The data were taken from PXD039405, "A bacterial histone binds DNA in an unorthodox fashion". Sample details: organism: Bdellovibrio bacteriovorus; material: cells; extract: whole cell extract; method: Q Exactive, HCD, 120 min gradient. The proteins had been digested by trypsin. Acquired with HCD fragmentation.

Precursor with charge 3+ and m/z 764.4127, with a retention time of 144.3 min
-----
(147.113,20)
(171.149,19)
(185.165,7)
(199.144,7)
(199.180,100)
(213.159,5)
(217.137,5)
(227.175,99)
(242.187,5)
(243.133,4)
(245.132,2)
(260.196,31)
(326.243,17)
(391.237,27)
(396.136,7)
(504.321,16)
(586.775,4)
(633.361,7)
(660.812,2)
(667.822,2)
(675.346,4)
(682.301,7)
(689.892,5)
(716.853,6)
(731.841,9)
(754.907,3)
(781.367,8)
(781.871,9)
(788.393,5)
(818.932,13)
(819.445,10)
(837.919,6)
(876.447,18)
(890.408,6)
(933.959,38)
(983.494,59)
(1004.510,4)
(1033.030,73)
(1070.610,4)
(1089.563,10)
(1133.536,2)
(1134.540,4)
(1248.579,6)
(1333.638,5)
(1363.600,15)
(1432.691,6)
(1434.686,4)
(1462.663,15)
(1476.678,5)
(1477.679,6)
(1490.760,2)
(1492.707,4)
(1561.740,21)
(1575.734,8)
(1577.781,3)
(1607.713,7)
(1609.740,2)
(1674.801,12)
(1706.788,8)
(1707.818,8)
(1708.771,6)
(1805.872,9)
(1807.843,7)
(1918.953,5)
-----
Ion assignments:
y1 +K 147.113
y2 +L 260.196
y3 +M 391.237
y4 +I 504.321
y5 +E 633.361
y11++ 689.892
y13++ +EE 818.932
y14++ +D 876.447
y15++ +D 933.959
y16++ +V 983.494
y17++ +V 1033.030
y18++ +L 1089.563
b2 +IL 227.175
b3 +V 326.243
y2-H2O 242.187
a2 199.180
int. VV-CO 171.149
int. LV-CO 185.165
int. VV 199.144
int. LV 213.159
int. IM-CO 217.137
int. LE 243.133
int. IM 245.132
Putative peptide: ILVVDDEESIREFLEIMLK, 99%
Molecular formula: C103H171N23O33S; Calculated mass: 2290.2130 Da; Precursor mass error: +1.4 ppm; Backbone bonds with an ion: 12 of 18; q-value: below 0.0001; Order taken from the database: S9-L14